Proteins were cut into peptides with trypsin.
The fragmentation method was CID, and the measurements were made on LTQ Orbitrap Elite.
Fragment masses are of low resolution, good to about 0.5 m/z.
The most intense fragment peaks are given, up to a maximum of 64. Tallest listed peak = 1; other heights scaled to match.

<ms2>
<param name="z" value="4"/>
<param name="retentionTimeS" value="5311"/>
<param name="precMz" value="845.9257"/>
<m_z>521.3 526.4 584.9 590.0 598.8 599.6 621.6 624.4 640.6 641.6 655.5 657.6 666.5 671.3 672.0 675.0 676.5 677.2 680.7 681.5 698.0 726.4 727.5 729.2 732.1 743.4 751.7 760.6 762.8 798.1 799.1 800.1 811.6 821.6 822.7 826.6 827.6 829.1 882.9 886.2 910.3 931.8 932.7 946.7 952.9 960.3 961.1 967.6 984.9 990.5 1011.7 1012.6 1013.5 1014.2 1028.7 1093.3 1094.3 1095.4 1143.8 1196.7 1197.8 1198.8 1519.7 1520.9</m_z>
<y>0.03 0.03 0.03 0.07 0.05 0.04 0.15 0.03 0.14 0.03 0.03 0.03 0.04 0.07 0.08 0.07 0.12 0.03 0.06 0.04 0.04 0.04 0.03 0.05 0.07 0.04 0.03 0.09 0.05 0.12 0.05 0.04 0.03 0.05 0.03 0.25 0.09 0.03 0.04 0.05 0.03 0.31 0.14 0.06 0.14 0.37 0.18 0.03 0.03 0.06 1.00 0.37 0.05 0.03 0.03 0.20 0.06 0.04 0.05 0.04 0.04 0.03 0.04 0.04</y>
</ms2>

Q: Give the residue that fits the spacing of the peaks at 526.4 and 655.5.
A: A residue mass of 129.0, that of glutamate (E), matches the observed gap of 129.1.

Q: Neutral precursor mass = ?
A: 3379.674 Da, from (m/z − 1.00728) × 4.

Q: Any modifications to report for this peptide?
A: No, none.

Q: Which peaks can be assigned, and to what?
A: {"y13 2+": 798.1, "y14 2+ +G": 826.6, "y15 2+ +I": 882.9, "y16 2+ +P": 931.8, "y16 3+": 621.6, "y17 2+ +G": 960.3, "y17 3+": 640.6, "y18 2+ +C": 1011.7, "y19 2+ +Y": 1093.3, "y25 3+": 952.9, "b5": 526.4, "b6 +E": 655.5, "b7 +A": 726.4, "b9 +LK": 967.6, "b11 +QT": 1196.7, "b14 +YCG": 1519.7, "b14 2+": 760.6, "b11 iso1": 1197.8, "b14 iso1": 1520.9}

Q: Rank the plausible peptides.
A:
#1 LGELLEALKQTYCGPIGAEYMHITSTEEKR (0.99)

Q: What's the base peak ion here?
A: Peak at m/z 1011.7, assigned y18 2+: the last 18 residues (CGPIGAEYMHITSTEEKR), charge 2+.

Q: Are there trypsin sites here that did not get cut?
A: Missed cleavage count: 2; located after K9 and K29.

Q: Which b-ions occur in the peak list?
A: b5, b6, b7, b9, b11 and b14.

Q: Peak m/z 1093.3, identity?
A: The peak at m/z 1093.3 is y19 2+: the last 19 residues (YCGPIGAEYMHITSTEEKR), charge 2+.